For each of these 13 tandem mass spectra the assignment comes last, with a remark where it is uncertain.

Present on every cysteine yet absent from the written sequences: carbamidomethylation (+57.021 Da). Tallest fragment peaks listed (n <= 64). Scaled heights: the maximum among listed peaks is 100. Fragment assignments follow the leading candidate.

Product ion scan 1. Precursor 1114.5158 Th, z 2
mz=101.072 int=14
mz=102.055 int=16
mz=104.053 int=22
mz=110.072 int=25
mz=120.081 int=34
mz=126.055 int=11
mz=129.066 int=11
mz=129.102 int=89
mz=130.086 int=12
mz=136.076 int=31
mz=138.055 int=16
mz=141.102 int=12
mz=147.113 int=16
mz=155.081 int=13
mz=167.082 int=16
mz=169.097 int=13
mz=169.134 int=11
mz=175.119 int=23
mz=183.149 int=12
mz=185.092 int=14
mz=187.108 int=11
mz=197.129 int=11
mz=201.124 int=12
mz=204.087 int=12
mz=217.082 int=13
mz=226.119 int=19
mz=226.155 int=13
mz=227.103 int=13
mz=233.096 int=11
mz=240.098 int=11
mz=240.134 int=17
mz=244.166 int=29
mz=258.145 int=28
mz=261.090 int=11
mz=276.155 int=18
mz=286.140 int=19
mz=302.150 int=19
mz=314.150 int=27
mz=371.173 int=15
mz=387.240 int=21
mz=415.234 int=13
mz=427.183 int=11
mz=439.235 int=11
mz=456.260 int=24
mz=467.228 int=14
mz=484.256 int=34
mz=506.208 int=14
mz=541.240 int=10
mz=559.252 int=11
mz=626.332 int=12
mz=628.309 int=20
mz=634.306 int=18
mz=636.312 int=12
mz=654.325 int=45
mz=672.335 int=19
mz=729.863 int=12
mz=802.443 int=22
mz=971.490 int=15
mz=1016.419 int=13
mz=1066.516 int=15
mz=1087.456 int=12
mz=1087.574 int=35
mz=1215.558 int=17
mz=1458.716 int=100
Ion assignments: nothing assigned
Top candidate: none found
Measured neutral mass: 2227.017 Da

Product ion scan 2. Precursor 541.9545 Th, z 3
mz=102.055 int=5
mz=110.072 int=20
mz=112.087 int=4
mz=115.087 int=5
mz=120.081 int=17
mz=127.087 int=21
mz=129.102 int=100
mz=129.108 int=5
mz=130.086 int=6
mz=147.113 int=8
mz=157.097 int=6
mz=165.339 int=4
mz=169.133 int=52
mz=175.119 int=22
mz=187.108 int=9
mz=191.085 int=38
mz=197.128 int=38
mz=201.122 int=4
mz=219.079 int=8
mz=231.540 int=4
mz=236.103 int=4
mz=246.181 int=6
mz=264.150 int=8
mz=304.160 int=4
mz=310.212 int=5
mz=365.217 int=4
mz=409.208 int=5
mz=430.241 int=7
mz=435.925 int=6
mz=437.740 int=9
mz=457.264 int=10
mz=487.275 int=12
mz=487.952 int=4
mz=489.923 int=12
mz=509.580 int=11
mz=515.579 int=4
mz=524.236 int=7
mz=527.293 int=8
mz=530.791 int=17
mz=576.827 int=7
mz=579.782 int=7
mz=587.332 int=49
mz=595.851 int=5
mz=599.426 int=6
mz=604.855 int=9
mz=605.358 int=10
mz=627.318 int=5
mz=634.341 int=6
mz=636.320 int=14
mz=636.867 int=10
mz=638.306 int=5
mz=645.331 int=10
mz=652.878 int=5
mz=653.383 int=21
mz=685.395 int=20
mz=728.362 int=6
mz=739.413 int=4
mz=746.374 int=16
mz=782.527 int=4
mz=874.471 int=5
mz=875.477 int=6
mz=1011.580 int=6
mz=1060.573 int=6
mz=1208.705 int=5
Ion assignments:
175.119	y1+ +R
304.160	y2+ +E
579.782	y10++
636.320	y11++ +I
489.923	y13+++ +PV
157.097	b2+ +GV
645.331	y6-H3PO4+
746.374	y7-H3PO4+
874.471	y8-H3PO4+
437.740	y8-H3PO4++
487.275	y9-H3PO4++
1060.573	y10-H3PO4+
530.791	y10-H3PO4++
587.332	y11-H3PO4++
627.318	y11-H2O++
636.867	y12-H3PO4++
685.395	y13-H3PO4++
129.102	a2+
169.133	int. VP-CO
187.108	int. SV
197.128	int. VP
201.122	int. IS
310.212	int. PVI
102.055	imm. E
112.087	imm. R-NH3
Top candidate: GVPVISVKTS[Phospho]GSKER (prob. 50%); or GVPVISVKTSGS[Phospho]KER (prob. 35%); or GVPVISVKT[Phospho]SGSKER (prob. 10%)
The doubt is over which residue is modified.
Taxon: Homo sapiens
Measured neutral mass: 1622.842 Da

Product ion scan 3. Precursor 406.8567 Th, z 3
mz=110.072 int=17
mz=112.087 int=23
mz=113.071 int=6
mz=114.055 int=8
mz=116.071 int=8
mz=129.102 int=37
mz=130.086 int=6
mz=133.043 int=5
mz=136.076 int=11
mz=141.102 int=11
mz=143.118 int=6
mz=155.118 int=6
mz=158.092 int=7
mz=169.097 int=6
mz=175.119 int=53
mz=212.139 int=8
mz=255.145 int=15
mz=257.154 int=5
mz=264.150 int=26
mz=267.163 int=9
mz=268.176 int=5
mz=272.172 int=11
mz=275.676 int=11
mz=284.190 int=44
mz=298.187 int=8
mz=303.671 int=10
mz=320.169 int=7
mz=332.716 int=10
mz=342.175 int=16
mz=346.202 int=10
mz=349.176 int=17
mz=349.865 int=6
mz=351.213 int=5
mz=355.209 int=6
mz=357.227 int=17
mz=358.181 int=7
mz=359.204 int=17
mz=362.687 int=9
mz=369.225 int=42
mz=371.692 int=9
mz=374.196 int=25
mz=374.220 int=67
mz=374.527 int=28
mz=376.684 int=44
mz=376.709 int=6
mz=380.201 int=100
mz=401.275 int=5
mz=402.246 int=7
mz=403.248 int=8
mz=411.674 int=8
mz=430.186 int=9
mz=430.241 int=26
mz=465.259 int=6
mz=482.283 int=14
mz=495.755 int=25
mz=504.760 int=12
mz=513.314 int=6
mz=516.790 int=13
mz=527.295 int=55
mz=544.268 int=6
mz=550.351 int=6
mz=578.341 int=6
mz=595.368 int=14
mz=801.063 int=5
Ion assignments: nothing assigned
Top candidate: unknown
Measured neutral mass: 1217.548 Da

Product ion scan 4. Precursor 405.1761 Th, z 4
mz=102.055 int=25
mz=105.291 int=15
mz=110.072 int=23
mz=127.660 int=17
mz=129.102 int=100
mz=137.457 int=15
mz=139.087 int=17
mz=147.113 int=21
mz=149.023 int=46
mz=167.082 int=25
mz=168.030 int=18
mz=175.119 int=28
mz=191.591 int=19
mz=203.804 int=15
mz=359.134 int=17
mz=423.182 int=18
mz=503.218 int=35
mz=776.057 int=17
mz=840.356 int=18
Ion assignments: nothing assigned
Top candidate: no reliable match
Measured neutral mass: 1616.675 Da

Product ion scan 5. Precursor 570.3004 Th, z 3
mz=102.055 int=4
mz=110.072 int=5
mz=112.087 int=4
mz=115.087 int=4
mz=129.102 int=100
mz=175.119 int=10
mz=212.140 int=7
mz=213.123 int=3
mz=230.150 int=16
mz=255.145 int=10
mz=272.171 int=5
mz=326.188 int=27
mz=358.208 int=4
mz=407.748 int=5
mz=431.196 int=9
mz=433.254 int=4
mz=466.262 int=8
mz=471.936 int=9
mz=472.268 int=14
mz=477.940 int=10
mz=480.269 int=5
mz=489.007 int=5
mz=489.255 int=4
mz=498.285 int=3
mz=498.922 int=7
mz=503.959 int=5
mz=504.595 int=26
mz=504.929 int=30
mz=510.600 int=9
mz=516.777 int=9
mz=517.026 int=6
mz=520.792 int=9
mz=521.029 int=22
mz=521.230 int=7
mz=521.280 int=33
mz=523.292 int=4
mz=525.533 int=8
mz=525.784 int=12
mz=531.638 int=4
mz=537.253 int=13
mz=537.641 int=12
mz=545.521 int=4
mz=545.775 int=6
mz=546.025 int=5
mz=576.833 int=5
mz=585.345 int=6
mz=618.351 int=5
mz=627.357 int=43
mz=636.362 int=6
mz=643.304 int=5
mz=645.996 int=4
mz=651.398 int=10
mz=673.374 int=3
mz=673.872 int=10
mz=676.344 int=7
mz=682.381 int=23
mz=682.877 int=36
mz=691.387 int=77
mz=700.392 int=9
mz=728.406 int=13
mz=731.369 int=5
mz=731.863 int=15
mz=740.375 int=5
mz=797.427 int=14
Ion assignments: nothing assigned
Top candidate: unknown
Measured neutral mass: 1707.879 Da

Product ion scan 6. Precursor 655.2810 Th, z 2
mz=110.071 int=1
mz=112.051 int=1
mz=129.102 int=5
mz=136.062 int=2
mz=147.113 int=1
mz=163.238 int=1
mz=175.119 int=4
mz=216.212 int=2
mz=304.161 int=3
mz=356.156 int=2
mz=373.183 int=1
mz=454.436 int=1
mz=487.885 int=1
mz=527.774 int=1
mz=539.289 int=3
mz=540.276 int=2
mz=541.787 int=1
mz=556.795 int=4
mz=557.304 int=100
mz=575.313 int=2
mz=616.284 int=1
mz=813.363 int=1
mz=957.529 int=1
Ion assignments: nothing assigned
Top candidate: no reliable match
Measured neutral mass: 1308.547 Da

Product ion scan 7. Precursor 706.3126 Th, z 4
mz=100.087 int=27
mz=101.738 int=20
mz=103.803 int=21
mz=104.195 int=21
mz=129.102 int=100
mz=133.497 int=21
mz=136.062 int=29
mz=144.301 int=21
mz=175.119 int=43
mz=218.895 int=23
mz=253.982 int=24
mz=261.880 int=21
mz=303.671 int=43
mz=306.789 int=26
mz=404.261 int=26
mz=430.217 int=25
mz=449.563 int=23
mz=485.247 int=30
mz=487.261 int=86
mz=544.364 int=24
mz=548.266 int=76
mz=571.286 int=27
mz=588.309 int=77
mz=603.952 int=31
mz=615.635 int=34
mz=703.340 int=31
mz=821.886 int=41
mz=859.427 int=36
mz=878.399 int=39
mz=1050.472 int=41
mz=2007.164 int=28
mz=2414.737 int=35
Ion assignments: nothing assigned
Top candidate: unknown
Measured neutral mass: 2821.221 Da

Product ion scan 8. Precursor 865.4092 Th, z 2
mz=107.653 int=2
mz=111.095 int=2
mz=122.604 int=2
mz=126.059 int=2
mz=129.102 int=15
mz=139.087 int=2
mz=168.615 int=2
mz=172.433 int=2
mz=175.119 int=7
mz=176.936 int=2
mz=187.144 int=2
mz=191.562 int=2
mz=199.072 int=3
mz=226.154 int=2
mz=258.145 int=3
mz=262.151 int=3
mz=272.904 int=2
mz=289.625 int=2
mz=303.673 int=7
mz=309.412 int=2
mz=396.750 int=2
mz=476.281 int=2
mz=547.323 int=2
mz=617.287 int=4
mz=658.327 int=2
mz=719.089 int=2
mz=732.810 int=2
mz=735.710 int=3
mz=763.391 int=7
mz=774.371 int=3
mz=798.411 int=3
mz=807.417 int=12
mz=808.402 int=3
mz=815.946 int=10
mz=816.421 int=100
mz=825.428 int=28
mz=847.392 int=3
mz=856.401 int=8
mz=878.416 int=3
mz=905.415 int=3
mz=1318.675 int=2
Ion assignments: nothing assigned
Top candidate: no confident match
Measured neutral mass: 1728.804 Da

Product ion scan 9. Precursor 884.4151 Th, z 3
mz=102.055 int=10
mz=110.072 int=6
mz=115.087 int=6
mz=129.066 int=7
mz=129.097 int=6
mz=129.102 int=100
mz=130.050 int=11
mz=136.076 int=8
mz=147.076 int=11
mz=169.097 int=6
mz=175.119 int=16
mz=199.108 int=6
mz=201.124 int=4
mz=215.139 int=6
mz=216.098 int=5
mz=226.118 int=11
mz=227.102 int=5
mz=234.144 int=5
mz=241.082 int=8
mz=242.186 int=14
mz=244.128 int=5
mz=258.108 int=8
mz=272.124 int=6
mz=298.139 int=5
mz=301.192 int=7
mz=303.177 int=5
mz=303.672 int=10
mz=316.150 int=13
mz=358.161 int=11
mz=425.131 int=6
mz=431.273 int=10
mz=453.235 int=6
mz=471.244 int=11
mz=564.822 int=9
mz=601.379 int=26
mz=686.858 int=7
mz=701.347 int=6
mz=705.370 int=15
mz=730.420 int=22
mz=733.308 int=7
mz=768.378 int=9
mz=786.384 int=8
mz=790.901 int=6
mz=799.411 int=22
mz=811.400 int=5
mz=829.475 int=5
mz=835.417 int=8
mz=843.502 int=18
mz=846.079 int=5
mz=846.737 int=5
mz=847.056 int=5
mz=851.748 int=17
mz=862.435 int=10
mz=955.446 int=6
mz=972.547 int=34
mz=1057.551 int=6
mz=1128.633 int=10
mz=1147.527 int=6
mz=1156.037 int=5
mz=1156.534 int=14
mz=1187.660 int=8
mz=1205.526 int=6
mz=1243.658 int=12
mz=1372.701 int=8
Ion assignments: nothing assigned
Top candidate: unknown
Measured neutral mass: 2650.223 Da

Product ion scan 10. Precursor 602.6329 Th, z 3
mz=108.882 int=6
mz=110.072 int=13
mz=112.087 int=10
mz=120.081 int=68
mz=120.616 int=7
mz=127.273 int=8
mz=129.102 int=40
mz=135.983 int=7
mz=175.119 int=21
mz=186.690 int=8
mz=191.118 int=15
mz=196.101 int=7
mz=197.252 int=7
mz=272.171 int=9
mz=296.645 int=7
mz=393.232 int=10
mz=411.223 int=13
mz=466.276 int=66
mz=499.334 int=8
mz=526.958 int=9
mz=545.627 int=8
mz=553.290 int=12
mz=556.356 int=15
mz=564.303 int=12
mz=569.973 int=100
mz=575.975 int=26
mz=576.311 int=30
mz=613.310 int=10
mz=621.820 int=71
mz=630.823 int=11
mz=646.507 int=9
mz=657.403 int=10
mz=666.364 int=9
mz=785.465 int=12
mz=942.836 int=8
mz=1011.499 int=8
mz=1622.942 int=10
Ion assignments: nothing assigned
Top candidate: no peptide assigned
Measured neutral mass: 1804.877 Da

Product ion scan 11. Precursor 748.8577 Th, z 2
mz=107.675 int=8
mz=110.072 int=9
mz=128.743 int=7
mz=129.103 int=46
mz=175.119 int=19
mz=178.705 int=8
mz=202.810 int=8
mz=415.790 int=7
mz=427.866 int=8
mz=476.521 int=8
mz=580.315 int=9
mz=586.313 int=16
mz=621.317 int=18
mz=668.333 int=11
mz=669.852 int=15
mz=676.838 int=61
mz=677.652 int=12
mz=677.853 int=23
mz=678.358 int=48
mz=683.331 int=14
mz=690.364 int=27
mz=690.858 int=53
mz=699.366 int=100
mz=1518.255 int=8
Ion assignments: nothing assigned
Top candidate: no peptide assigned
Measured neutral mass: 1495.701 Da

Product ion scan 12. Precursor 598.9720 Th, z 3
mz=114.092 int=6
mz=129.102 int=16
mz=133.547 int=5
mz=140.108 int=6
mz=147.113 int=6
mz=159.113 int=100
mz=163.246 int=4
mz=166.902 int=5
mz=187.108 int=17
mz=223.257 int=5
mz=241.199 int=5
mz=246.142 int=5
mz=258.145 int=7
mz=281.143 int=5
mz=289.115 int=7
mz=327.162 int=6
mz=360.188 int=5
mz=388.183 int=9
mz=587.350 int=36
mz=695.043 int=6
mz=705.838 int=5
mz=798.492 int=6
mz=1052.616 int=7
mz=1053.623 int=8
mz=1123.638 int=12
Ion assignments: nothing assigned
Top candidate: none found
Measured neutral mass: 1793.894 Da

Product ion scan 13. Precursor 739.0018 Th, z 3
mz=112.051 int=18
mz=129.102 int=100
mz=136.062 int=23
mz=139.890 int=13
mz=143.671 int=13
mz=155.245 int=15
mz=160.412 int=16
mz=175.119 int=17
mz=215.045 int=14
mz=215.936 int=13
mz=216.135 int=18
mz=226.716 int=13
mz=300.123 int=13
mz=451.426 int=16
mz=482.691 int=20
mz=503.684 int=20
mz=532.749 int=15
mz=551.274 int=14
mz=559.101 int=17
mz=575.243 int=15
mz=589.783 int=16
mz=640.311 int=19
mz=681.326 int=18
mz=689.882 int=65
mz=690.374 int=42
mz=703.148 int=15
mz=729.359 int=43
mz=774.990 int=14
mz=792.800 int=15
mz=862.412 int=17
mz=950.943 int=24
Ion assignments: nothing assigned
Top candidate: unassigned
Measured neutral mass: 2213.984 Da

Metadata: Source organism: Homo sapiens. Run on Q Exactive HF.